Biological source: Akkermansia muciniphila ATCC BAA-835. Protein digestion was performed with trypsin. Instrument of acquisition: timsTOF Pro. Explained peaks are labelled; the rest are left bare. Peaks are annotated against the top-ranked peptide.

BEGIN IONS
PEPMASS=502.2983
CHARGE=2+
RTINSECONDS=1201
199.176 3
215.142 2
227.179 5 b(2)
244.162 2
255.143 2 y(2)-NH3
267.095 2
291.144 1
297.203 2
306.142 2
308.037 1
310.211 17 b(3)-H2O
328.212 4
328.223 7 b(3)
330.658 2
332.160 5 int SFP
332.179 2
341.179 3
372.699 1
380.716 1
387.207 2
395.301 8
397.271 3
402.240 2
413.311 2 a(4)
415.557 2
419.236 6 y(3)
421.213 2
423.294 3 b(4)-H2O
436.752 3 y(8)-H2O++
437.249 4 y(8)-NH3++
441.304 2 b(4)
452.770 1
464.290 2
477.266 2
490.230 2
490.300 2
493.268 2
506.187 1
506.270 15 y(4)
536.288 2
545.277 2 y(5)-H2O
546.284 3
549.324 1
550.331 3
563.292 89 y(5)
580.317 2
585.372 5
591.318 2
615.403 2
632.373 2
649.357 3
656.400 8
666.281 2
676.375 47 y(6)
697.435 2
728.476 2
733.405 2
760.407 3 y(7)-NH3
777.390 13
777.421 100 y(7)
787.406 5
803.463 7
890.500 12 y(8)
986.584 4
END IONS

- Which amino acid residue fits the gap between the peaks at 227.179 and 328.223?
  The match is threonine (T): gap 101.044, residue mass 101.048.

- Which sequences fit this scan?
  LLTLGSFPR
P(correct): 99%
Other contenders: none

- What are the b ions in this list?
  b2, b3 and b4.